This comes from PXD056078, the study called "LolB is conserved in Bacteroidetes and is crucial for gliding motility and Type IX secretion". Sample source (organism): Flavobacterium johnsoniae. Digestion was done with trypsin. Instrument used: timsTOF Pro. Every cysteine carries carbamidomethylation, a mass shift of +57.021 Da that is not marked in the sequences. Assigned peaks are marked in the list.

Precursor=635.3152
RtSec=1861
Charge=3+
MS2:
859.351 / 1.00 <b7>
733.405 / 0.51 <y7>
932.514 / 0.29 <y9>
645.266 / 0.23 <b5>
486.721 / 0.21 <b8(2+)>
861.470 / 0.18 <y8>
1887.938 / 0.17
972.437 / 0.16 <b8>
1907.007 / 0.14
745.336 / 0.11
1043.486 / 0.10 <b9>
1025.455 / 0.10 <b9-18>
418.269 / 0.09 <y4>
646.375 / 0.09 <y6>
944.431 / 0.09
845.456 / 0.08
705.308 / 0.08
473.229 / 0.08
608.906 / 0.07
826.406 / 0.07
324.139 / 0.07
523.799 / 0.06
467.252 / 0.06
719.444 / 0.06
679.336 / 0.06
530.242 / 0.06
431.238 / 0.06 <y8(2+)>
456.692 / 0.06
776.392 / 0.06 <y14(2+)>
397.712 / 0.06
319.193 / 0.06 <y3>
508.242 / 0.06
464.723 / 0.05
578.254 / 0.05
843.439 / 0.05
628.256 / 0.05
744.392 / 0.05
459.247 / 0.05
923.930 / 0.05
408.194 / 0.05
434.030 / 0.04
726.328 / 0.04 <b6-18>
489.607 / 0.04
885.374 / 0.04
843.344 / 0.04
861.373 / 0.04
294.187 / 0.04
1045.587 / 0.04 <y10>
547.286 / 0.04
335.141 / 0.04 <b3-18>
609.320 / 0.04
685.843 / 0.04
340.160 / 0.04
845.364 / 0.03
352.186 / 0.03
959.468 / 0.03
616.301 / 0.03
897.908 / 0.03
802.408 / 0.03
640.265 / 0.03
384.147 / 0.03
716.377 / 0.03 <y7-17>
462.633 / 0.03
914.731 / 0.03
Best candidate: SQHYEVDIAQSDIVTAK [near certain]
Modifications: none
Formula: C82H130N22O30
Intensity explained: 56%
Bonds covered: 9 of 16
Source protein: Outer membrane efflux protein (Fjoh_4485, A5FBD6)
Protein's organism: Flavobacterium johnsoniae
Stretches of unproven order: S1-H3, Y4-E5, V6-D7, D12-I13, T15-K17